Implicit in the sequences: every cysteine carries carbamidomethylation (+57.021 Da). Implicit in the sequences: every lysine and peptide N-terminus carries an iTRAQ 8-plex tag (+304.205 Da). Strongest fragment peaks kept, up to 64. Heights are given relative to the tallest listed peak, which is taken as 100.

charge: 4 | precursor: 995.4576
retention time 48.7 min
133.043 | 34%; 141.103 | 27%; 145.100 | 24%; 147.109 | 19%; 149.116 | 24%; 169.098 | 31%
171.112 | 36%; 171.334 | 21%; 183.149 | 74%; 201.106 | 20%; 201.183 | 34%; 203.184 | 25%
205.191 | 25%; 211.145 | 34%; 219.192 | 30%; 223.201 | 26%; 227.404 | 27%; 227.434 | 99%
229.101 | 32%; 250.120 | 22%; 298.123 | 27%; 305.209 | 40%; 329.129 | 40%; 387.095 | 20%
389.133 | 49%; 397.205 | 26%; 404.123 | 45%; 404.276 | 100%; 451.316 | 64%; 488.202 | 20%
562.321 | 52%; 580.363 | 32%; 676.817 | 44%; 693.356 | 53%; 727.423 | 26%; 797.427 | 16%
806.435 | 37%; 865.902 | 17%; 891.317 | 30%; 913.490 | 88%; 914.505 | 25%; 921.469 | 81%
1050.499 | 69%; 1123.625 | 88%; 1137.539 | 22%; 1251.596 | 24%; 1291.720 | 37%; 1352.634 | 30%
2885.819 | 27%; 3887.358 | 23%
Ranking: {"VCELDESNTPMCVCQDPTSCPAPIGEFEK": "99%"}
PTMs: only the fixed ones; Calculated mass: 3977.8075 Da; Mass error: -1.6 ppm; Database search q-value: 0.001
Ion assignments:
imm C(cam) 133.043
PA-CO internal 141.103
PA internal 169.098
IG internal 171.112
PI-CO internal 183.149
PM-CO internal 201.106
PI internal 211.145
PM internal 229.101
CPA internal 329.129
PMC internal 389.133
PIGE internal 397.205
CQD internal 404.123
b1 404.276
y1 451.316
PMCV internal 488.202
y7++ 562.321
y2 580.363
b3 693.356
y3 727.423
b4 806.435
y5 913.490
b5 921.469
b6 1050.499
y7 1123.625
b7 1137.539
b8 1251.596
y9 1291.720
b9 1352.634

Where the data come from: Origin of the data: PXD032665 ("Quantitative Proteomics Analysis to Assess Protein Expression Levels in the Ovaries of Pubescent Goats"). The sample derives from Capra hircus. Experimental condition: strain: Anhui white goat; material: ovary; itraq mix: prepubertal and pubertal ovaries. Digestion protease: trypsin. Instrument used: Q Exactive HF.